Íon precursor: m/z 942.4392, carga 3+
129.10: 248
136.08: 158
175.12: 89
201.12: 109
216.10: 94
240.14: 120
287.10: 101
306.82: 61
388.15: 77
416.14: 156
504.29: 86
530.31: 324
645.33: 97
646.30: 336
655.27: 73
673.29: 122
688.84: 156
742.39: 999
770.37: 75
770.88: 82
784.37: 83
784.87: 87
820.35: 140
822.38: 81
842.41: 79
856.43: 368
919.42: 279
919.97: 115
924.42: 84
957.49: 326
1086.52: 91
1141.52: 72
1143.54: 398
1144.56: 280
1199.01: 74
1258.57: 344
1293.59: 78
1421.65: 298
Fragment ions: 175.12 is y1 +R, 530.31 is y4 +LQN, 645.33 is y5 +D, 742.39 is y6 +P, 856.43 is y7 +N, 957.49 is y8 +T, 1086.52 is y9 +E, 1143.54 is y10 +G, 1258.57 is y11 +D, 1421.65 is y12 +Y, 287.10 is b3 +DGN, 416.14 is b4 +E, 673.29 is b6 +KE, 820.35 is b7 +F, 919.42 is b8 +V, 646.30 is b11++ +KED, 784.37 is b13++ +IY, 655.27 is b6-H2O, 388.15 is a4, 216.10 is internal TN, 504.29 is internal KEFV, 136.08 is immonium Y, 784.87 is b13++ M+1
ID: DGNEKEFVKEDIYDGETNPDLQNR
Estimated confidence: confident
Molecular formula: C119H181N33O47
Monoisotopic mass: 2824.2788 Da
Protein: Altered inheritance of mitochondria protein 9, mitochondrial (AIM9, P40053)
Protein's organism: Saccharomyces cerevisiae
Observed mass: 2824.296 Da
Stretches of unproven order: D1-N3, K5-E6, K9-D11, L21-N23

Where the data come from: The sample material stems from Saccharomyces cerevisiae. Protein cleavage by trypsin. Fragmentation type: HCD.